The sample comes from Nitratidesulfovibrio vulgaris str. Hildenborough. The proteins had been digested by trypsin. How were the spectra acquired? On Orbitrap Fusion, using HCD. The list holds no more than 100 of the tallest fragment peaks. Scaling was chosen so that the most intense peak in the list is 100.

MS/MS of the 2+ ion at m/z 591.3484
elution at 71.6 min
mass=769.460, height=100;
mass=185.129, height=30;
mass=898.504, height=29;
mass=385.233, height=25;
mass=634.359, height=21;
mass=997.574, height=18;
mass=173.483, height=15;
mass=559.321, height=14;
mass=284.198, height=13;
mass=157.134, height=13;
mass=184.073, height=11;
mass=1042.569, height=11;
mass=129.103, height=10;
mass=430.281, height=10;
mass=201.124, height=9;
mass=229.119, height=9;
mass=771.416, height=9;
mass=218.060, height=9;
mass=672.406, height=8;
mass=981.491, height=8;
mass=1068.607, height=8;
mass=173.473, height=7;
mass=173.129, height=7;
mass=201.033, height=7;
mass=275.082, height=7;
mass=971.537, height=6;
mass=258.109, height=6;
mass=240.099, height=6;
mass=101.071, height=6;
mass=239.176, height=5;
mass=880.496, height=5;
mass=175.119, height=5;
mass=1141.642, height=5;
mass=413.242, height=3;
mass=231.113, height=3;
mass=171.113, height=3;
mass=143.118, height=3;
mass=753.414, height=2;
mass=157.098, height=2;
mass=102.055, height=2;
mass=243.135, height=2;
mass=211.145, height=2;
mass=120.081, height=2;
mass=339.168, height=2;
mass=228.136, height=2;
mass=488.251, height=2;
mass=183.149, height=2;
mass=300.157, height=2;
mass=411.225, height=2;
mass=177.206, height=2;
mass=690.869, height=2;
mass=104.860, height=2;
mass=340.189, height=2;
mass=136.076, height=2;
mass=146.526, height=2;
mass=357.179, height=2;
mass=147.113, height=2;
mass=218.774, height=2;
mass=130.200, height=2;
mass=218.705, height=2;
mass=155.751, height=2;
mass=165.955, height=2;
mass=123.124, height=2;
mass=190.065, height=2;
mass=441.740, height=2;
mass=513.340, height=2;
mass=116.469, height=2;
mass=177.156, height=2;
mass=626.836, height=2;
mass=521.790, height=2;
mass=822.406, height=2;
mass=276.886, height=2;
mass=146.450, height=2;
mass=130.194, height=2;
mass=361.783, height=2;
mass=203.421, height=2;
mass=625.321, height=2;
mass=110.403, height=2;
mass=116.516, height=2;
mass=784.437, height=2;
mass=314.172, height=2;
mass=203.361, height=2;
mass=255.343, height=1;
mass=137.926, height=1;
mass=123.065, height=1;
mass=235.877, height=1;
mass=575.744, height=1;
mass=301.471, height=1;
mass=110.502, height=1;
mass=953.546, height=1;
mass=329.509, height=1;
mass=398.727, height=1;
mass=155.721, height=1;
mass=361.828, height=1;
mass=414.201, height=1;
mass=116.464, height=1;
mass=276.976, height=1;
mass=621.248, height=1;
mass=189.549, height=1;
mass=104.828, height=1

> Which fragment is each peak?
  175.119 y1
  430.281 y4
  559.321 y5
  672.406 y6
  769.460 y7
  385.233 y7++
  898.504 y8
  997.574 y9
  1068.607 y10
  185.129 b2
  284.198 b3
  413.242 b4
  880.496 y8-H2O
  157.134 a2
  143.118 int. AV-CO
  171.113 int. AV
  183.149 int. PL-CO
  201.124 int. VE-CO
  211.145 int. PL
  229.119 int. VE
  243.135 int. LE
  300.157 int. AVE
  314.172 int. LEA
  340.189 int. EPL
  411.225 int. PLEA
  102.055 Imm-E

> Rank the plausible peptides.
- LAVEPLEALAR, 99%
Likely co-fragmented peptide: GC[+57.0215]GVEQVATVHPYNLK/3 at m/z 591.30, with y1 147.113, b2 218.060, b3 275.082, y5 634.359, y6 771.416, y8 971.537, y9 1042.569, y10 1141.642